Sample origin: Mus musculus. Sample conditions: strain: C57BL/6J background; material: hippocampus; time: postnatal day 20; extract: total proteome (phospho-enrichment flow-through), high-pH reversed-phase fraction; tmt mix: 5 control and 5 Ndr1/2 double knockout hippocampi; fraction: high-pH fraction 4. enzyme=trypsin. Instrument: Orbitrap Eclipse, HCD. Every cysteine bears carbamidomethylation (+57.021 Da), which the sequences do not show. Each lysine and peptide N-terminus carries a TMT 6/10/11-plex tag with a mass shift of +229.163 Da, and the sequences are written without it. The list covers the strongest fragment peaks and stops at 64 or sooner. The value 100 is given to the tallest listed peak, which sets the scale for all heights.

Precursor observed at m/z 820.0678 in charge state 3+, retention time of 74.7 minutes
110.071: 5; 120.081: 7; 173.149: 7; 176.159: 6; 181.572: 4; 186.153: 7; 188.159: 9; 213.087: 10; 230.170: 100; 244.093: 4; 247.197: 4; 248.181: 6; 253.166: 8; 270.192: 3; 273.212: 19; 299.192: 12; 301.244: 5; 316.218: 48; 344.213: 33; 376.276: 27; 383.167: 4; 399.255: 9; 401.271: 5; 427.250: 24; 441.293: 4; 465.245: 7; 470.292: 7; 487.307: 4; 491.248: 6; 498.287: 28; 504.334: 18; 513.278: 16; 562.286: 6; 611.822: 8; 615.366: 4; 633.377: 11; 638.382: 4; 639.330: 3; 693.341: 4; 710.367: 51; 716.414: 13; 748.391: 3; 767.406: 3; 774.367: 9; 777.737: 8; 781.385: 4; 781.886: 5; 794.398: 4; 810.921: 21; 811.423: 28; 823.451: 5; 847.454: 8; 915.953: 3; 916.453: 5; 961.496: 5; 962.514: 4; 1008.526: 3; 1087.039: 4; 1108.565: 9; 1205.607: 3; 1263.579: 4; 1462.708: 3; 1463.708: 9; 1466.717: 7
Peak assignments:
376.28  y1 +K
504.33  y2 +Q
633.38  y3 +E
344.21  b1 +N
491.25  b2 +M[Oxidation]
562.29  b3 +A
774.37  b5 +PD
487.31  y2-NH3
615.37  y3-H2O
716.41  y4-CH4SO
847.45  y5-CH4SO
961.50  y6-CH4SO
1108.57  y7-CH4SO
427.25  b2-CH4SO
498.29  b3-CH4SO
710.37  b5-CH4SO
823.45  b6-CH4SO
513.28  b7-H2O²⁺
316.22  a1
120.08  imm F
230.17  cleaved tag
Match: NM[Oxidation]APDLRQDFNMM[Oxidation]EQK [low, 45%]; NM[Oxidation]APDLRQDFNM[Oxidation]MEQK [low, 45%]
These differ only in where the modification sits.
Protein: Alpha-adducin (Add1, Q9QYC0); Protein positions: 40-55; Protein's organism: Mus musculus